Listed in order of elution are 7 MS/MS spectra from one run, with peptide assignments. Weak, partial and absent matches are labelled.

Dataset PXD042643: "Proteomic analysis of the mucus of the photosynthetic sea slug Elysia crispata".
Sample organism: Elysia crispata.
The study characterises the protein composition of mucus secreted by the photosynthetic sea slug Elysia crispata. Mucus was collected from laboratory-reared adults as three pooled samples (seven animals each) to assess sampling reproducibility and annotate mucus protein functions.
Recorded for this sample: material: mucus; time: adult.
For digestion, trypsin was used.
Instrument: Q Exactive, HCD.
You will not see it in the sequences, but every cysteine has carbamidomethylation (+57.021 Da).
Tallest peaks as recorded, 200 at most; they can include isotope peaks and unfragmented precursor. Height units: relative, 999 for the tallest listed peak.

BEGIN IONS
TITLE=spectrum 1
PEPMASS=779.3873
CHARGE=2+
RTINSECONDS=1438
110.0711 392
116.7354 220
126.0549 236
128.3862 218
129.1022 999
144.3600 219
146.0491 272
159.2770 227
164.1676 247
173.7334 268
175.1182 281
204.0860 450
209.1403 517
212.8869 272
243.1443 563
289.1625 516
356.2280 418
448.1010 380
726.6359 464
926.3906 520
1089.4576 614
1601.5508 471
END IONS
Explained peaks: {"175.1182": "y1", "243.1443": "b3", "289.1625": "y3", "356.2280": "b4", "926.3906": "y10", "1089.4576": "y11"}
Best candidate: GGKLLYSTGGYGDGGR (0.90)
Elemental formula: C67H104N20O23 | Precursor error: +1.1 ppm | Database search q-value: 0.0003 | Order not shown by the fragments: G1-K3, S7-D13

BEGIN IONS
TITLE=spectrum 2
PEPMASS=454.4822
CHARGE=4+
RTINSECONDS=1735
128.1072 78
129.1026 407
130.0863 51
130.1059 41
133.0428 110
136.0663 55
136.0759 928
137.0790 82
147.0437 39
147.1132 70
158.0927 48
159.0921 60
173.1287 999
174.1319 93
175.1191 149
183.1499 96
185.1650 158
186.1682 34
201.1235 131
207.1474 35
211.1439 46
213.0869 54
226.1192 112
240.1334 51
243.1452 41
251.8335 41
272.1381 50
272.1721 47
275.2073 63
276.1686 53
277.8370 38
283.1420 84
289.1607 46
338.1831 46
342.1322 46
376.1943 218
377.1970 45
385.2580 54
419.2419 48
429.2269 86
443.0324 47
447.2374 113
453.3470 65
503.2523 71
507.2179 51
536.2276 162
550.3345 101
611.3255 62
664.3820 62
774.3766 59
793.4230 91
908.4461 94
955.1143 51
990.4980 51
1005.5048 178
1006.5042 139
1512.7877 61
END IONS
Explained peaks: {"129.1026": "y1-H2O", "130.0863": "y1-NH3", "130.1059": "y1-H2O M+1", "136.0759": "Imm-Y", "137.0790": "Imm-Y M+1", "147.1132": "y1", "173.1287": "a2", "174.1319": "a2 M+1", "201.1235": "b2", "213.0869": "internal-PD", "243.1452": "internal-NK", "275.2073": "y2", "276.1686": "internal-KF", "342.1322": "internal-PDE", "385.2580": "y3-H2O", "447.2374": "internal-GNKF", "503.2523": "y8²⁺", "550.3345": "y4", "664.3820": "y5", "793.4230": "y6", "908.4461": "y7", "1005.5048": "y8", "1006.5042": "y8 M+1"}
Best candidate: SIYGNKFPDENFQKK (0.99)
Elemental formula: C83H123N21O25 | Precursor error: -0.1 ppm | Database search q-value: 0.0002 | Order not shown by the fragments: S1-I2, Y3-F7, F12-Q13

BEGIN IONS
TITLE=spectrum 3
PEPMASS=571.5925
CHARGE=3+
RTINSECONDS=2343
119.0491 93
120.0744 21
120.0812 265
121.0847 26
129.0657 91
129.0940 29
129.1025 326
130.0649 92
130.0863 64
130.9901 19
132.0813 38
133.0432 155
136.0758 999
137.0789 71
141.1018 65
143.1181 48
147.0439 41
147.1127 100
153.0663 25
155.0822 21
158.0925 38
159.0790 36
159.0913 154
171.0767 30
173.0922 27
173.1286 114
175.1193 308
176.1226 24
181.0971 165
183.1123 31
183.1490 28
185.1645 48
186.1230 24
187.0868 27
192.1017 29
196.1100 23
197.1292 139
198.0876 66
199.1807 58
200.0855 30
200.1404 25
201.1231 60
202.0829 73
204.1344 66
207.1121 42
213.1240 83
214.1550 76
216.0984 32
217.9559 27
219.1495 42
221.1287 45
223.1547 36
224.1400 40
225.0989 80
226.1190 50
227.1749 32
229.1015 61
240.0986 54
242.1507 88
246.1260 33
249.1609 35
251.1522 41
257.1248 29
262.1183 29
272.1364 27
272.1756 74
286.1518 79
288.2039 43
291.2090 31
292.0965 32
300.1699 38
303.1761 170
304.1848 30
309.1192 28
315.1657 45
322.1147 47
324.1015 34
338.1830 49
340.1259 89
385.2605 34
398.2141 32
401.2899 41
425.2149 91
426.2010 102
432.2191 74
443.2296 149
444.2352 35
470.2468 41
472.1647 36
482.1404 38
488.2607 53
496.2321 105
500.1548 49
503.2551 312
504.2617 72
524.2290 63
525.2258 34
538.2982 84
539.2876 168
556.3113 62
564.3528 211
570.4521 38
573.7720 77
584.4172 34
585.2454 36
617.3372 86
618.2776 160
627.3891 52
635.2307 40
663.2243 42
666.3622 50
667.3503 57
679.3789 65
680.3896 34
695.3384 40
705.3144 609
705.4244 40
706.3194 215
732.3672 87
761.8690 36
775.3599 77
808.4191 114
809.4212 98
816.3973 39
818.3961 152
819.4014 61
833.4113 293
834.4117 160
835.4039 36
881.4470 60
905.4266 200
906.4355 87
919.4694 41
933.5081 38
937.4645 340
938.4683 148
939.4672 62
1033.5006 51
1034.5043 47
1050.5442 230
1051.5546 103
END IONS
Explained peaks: {"133.0432": "Imm-C(cam)", "136.0758": "Imm-Y", "137.0789": "Imm-Y M+1", "158.0925": "y1-NH3", "175.1193": "y1", "176.1226": "y1 M+1", "288.2039": "y2", "322.1147": "internal-DSH-H2O", "324.1015": "b2", "338.1830": "internal-SHI", "340.1259": "internal-DSH", "401.2899": "y3", "500.1548": "internal-CDSH", "564.3528": "y4", "635.2307": "a5", "663.2243": "b5", "679.3789": "y5", "695.3384": "y11²⁺", "775.3599": "y12²⁺", "808.4191": "y6", "809.4212": "y6 M+1", "937.4645": "y7", "938.4683": "y7 M+1", "939.4672": "y7 M+2", "1050.5442": "y8", "1051.5546": "y8 M+1"}
Best candidate: YCDSHIEEDYLIR (0.99)
Elemental formula: C74H109N19O26S | Precursor error: +2.6 ppm | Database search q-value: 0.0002 | Order not shown by the fragments: D3-H5

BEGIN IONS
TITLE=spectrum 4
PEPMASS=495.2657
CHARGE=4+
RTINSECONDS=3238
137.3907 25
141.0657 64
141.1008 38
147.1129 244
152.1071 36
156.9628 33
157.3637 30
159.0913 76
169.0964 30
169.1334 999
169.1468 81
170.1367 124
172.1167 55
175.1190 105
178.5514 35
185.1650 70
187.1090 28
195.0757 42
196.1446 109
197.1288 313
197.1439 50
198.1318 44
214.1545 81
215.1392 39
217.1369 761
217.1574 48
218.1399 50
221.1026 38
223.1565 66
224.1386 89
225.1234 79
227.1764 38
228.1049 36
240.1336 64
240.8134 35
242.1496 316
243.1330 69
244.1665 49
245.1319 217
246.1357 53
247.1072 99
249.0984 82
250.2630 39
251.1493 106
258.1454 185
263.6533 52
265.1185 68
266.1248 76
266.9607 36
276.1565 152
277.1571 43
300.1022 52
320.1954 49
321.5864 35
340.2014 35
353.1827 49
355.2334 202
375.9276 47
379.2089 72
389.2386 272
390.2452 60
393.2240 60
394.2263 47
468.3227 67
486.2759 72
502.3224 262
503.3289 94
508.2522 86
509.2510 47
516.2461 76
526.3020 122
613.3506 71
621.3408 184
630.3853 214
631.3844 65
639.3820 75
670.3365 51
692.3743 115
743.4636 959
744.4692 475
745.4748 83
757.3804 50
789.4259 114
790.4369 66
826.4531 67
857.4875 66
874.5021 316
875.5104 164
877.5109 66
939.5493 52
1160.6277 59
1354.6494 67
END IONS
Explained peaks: {"147.1129": "y1", "214.1545": "a2", "224.1386": "b2-H2O", "225.1234": "b2-NH3", "242.1496": "b2", "258.1454": "y2-H2O", "263.6533": "y4²⁺", "276.1565": "y2", "277.1571": "y2 M+1", "320.1954": "y5²⁺", "353.1827": "b3-H2O", "379.2089": "internal-LQH", "389.2386": "y3", "390.2452": "y3 M+1", "516.2461": "b4-H2O", "526.3020": "y4", "639.3820": "y5", "670.3365": "b11²⁺", "757.3804": "b6-H2O"}
Best candidate: QLEYLQHQLADLHLEK (0.90)
Elemental formula: C89H140N24O27 | Precursor error: +0.9 ppm | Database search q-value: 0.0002 | Order not shown by the fragments: Q1-L2, E3-D11
Looks chimeric with: LMLQLLEK (2+), giving b2 245.1319, b4 486.2759, y4 502.3224, y5 630.3853, y6 743.4636, y7 874.5021

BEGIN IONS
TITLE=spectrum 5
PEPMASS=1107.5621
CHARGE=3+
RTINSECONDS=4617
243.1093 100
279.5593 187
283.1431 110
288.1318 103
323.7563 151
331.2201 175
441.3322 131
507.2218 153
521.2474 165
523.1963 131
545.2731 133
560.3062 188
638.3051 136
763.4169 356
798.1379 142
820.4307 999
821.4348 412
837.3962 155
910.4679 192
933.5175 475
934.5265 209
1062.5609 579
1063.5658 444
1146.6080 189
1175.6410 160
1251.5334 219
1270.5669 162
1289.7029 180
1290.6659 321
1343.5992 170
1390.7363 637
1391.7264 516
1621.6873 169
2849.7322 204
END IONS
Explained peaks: {"243.1093": "internal-QN", "283.1431": "internal-GPQ", "763.4169": "y6", "820.4307": "y7", "821.4348": "y7 M+1", "837.3962": "internal-PYYYIH", "910.4679": "b7", "933.5175": "y8", "934.5265": "y8 M+1", "1062.5609": "y9", "1063.5658": "y9 M+1", "1146.6080": "b9", "1175.6410": "y10", "1289.7029": "y11", "1390.7363": "y12"}
Best candidate: IPPYYYIHVLDQNTNVTNIEIGPQTYVR (0.90)
Elemental formula: C153H230N38O45 | Precursor error: -7.0 ppm | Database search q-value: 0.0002 | Order not shown by the fragments: I1-I7, H8-V9, L10-V16, P23-R28

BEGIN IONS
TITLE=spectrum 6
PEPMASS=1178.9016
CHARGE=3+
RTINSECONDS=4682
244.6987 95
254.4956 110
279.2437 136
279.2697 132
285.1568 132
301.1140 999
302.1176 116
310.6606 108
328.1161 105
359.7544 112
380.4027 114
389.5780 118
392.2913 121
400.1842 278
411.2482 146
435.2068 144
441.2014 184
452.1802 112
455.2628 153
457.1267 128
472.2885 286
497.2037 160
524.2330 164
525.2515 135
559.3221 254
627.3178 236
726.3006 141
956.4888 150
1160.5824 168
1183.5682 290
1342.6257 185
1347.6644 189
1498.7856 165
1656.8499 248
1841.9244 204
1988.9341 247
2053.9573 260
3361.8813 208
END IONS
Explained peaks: {"285.1568": "internal-NAV", "301.1140": "b3", "302.1176": "b3 M+1", "328.1161": "internal-PDD", "400.1842": "b4", "441.2014": "internal-PDDI", "455.2628": "y4-NH3", "472.2885": "y4", "497.2037": "b5-NH3", "559.3221": "y5", "627.3178": "b6", "956.4888": "y8", "1160.5824": "y10", "1841.9244": "y19-CH4SO"}
Best candidate: DNAVNLGGSPDDITIFGESAGASSVGFHM[Oxidation]LSPLSR (0.60)

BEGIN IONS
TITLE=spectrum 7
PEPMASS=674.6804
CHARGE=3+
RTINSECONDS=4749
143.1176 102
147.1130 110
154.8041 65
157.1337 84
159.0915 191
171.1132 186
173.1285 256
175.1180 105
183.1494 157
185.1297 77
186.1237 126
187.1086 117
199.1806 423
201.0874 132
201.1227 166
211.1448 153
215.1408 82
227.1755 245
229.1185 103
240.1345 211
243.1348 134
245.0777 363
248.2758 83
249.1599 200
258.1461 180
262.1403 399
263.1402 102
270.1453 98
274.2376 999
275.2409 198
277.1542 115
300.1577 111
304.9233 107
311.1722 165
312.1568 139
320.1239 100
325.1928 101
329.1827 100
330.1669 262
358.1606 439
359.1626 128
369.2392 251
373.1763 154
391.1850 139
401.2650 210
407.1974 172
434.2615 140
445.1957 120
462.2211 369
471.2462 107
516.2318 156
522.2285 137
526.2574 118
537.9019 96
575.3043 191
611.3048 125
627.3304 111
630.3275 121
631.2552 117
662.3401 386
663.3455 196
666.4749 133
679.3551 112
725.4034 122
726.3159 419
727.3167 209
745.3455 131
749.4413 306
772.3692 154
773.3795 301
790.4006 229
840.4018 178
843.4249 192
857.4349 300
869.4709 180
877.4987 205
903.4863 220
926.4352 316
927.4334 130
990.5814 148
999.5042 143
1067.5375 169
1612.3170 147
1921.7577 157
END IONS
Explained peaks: {"199.1806": "a2", "227.1755": "b2", "262.1403": "y2", "300.1577": "internal-LAD", "311.1722": "internal-LQS-H2O", "312.1568": "internal-SEI-H2O", "329.1827": "internal-LQS", "330.1669": "internal-SEI", "358.1606": "internal-EID", "359.1626": "internal-EID M+1", "373.1763": "y3-H2O", "391.1850": "y3", "445.1957": "y4-NH3", "462.2211": "y4", "575.3043": "y5", "611.3048": "b6-H2O", "662.3401": "y6", "663.3455": "y6 M+1", "773.3795": "y7-NH3", "790.4006": "y7", "857.4349": "b8", "903.4863": "y8"}
Best candidate: ILADSEIDVYLQSIAEKD (0.99)
Elemental formula: C89H144N20O33 | Precursor error: -0.5 ppm | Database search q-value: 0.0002 | Order not shown by the fragments: A3-D8, V9-Y10, K17-D18